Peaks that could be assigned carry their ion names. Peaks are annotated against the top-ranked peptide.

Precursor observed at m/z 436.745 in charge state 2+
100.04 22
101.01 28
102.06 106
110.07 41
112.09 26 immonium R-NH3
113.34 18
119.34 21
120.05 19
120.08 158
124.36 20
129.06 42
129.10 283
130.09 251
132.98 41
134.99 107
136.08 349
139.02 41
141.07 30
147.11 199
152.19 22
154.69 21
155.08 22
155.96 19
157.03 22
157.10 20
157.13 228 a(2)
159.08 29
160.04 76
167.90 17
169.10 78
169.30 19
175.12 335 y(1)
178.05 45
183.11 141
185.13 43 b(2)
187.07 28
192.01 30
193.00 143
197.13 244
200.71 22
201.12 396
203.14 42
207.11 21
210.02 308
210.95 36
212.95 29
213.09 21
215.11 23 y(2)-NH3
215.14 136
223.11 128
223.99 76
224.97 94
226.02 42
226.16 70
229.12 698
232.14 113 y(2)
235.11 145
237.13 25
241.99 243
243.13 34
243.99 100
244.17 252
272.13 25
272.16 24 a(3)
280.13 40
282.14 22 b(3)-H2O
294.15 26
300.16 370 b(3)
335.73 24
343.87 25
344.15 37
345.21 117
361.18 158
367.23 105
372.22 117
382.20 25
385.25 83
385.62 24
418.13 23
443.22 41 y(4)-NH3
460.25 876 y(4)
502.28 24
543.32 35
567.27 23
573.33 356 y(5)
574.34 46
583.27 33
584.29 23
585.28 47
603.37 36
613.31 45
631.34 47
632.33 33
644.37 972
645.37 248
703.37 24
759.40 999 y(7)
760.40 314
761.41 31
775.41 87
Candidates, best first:
- LADILDGR, 90%
PTMs: none; Formula: C37H65N11O13; Intensity explained: 29%; Backbone bonds with an ion: 6 of 7; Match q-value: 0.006; Protein: Glutamate 5-kinase 1 (proB, P39820); Location: 241-248; Organism: Bacillus subtilis; Measured neutral mass: 871.475 Da

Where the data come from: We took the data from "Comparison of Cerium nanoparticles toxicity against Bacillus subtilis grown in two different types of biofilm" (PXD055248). The biological material was derived from Bacillus subtilis. The study compares the proteome of Bacillus subtilis grown in two biofilm modes, pellicle biofilm and swarming, and the bacterial response to cerium oxide and SiO2 nanoparticles at high and low concentrations in each mode. Shotgun proteomics was used to find differences linked to growth mode, such as sporulation, and to nanoparticle exposure, such as iron homeostasis. Sample details: strain: NCIB3610. Digestion protease: trypsin. Tandem mass spectra were obtained on Q Exactive.